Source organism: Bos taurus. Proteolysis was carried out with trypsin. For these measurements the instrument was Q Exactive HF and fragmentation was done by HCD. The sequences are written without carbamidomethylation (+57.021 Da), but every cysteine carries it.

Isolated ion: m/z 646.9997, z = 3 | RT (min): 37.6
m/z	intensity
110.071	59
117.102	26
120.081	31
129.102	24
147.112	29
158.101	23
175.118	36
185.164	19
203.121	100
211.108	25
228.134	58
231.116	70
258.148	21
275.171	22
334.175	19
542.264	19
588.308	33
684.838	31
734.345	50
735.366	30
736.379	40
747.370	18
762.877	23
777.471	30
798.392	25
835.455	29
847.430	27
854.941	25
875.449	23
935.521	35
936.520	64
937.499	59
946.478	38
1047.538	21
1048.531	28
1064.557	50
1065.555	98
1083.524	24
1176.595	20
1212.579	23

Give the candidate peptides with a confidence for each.
MVLAGVGVEHAQLVECAR
ID confidence: 0.99
Also possible: nothing close

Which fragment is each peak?
* 110.071 = immonium H
* 175.118 = y1
* 203.121 = a2
* 228.134 = AGV internal
* 231.116 = b2
* 542.264 = y9^2
* 588.308 = b12-NH3^2
* 684.838 = y12^2
* 747.370 = y6
* 762.877 = y14^2
* 798.392 = y15^2
* 847.430 = b16^2
* 854.941 = y16^2
* 875.449 = y7
* 946.478 = y8
* 1064.557 = b11
* 1083.524 = y9
* 1212.579 = y10